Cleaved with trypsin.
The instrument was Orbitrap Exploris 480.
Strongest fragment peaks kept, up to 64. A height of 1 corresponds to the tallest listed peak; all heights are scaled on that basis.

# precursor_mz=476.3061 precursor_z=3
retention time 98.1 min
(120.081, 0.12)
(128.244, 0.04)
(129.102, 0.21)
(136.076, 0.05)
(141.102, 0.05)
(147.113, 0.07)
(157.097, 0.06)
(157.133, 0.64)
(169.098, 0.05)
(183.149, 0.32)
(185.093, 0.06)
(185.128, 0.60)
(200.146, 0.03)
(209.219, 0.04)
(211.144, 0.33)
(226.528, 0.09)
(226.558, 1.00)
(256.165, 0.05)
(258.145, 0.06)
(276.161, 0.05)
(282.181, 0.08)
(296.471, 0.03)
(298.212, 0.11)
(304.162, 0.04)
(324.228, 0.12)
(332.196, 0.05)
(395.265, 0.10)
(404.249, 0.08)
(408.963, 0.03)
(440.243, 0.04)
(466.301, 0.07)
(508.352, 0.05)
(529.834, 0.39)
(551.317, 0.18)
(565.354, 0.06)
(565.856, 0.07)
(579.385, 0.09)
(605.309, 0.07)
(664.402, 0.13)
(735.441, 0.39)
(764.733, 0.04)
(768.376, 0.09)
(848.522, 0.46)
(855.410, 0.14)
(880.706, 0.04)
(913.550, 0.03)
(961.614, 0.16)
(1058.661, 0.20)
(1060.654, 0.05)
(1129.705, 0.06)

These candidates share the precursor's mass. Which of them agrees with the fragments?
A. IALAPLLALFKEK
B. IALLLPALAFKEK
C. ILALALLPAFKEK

A, i.e. IALAPLLALFKEK. Compare the matched b and y ions: 16 for A, 9 for B and 7 for C.

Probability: 99%
Ion assignments: 120.081: immonium F, 129.102: y(1)-18, 141.102: int. AP-28, 147.113: y(1), 157.133: a(2), 169.098: int. AP, 183.149: int. PL-28, 185.128: b(2), 211.144: int. PL, 256.165: int. ALA, 258.145: y(2)-18, 276.161: y(4)(2+), 282.181: int. LAP, 298.212: b(3), 324.228: int. PLL, 332.196: int. ALF, 395.265: int. LAPL, 404.249: y(3), 466.301: b(5), 508.352: int. PLLAL, 529.834: y(9)(2+), 551.317: y(4), 565.354: y(10)(2+), 565.856: y(10)(2+) 13C, 579.385: b(6), 664.402: y(5), 735.441: y(6), 848.522: y(7), 961.614: y(8), 1058.661: y(9), 1129.705: y(10)